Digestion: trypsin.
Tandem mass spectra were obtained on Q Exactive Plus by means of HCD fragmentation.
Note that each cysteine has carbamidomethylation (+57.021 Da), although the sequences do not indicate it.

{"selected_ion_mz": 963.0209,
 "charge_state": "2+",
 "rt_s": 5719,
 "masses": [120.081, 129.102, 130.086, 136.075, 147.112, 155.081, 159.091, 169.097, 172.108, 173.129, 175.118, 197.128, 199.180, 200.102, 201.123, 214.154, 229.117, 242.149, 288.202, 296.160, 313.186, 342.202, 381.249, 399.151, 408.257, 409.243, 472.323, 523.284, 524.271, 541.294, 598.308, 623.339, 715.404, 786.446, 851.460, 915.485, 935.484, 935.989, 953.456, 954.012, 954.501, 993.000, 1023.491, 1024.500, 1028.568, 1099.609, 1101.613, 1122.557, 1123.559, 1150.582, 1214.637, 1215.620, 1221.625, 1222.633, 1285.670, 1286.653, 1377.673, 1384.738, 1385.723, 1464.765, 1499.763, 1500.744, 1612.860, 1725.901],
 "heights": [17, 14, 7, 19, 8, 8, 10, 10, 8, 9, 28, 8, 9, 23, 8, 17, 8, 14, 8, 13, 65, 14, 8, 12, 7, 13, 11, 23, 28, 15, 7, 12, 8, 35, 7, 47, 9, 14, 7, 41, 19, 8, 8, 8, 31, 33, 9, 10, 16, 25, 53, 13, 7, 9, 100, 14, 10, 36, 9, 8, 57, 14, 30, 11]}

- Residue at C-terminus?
  Arginine (R)

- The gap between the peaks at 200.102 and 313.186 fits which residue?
  The observed gap, 113.084, agrees with the residue mass of leucine or isoleucine (L/I), 113.084.

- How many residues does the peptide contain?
  18 residues.

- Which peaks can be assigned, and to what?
  175.118 [y1+] | 288.202 [y2+] | 472.323 [y4+] | 715.404 [y6+] | 786.446 [y7+] | 915.485 [y8+] | 1028.568 [y9+] | 1099.609 [y10+] | 1214.637 [y11+] | 1285.670 [y12+] | 1384.738 [y13+] | 1499.763 [y14+] | 1612.860 [y15+] | 200.102 [b2+] | 313.186 [b3+] | 541.294 [b5+] | 296.160 [b3-NH3+] | 408.257 [b4-H2O+] | 409.243 [b4-NH3+] | 523.284 [b5-H2O+] | 524.271 [b5-NH3+] | 623.339 [b6-NH3+] | 1122.557 [b11-NH3+] | 172.108 [a2+] | 954.012 [prec-H2O++] | 954.501 [prec-NH3++] | 201.123 [internal-LD-CO] | 229.117 [internal-LD] | 342.202 [internal-LLD]

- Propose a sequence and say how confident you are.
  QALLDVADALEANEALIR
Posterior probability: 99%

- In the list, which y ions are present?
  y1, y2, y4, y6, y7, y8, y9, y10, y11, y12, y13, y14 and y15.

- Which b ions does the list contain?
  b2, b3 and b5.

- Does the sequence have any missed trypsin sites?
  Zero.

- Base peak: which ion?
  The m/z 1285.670 peak is y12+, meaning the last 12 residues (ADALEANEALIR), charge 1+.